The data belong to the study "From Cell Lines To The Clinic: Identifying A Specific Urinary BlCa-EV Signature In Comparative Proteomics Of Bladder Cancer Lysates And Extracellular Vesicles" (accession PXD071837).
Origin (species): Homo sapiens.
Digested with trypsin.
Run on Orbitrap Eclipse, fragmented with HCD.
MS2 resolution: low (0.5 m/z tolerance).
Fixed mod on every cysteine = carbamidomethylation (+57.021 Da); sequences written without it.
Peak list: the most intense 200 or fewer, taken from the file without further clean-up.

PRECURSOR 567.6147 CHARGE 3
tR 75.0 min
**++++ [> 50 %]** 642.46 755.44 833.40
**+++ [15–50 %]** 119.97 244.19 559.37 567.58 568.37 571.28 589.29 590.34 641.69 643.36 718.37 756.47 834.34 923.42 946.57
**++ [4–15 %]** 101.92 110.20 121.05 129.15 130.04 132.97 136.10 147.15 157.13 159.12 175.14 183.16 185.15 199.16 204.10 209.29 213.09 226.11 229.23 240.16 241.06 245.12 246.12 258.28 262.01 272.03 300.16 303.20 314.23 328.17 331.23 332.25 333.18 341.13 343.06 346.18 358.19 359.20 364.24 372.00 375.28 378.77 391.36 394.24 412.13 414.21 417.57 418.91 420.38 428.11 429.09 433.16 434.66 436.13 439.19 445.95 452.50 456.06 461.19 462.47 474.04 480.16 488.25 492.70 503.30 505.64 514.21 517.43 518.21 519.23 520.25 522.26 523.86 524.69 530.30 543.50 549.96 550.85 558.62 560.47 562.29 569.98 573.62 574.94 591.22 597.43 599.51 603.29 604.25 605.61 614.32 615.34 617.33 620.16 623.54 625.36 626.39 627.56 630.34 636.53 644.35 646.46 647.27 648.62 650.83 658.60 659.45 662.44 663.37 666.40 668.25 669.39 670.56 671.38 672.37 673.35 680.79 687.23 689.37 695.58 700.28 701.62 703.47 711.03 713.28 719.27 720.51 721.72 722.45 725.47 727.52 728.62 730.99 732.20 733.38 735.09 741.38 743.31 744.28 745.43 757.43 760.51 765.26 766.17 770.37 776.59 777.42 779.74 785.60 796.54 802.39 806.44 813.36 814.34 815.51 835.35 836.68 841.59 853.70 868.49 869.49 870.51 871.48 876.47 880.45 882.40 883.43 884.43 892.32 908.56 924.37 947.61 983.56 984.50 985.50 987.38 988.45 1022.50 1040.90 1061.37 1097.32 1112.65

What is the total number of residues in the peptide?
15 residues in total.

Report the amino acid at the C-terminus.
It is lysine (K).

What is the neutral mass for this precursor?
The m/z less the proton mass (1.00728), all multiplied by 3, is 1699.822 Da.

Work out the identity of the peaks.
y1 +K = 147.15 | y2 +P = 244.19 | y3 +N = 358.19 | y5 +CA = 589.29 | y6 +E = 718.37 | y7 +D = 833.40 | y8 +L = 946.57 | y8^2+ = 474.04 | y9^2+ +L = 530.30 | y11^2+ +EA = 630.34 | b5 = 571.28 | b6 +A = 642.46 | b7 +L = 755.44 | b8 +L = 868.49 | b9 +D = 983.56 | b10 +E = 1112.65 | y1-H2O = 129.15 | b6 iso1 = 643.36 | y6 iso1 = 719.27 | b7 iso1 = 756.47 | y7 iso1 = 834.34 | y8 iso1 = 947.61

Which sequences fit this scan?
- DGRLEALLDECANPK, probability 99%

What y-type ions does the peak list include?
y1, y2, y3, y5, y6, y7, y8, y9 and y11.

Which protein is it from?
Divergent protein kinase domain 2A (DIPK2A, Q8NDZ4), residues 392 to 406.

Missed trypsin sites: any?
Yes, 1; the enzyme did not cut after R3.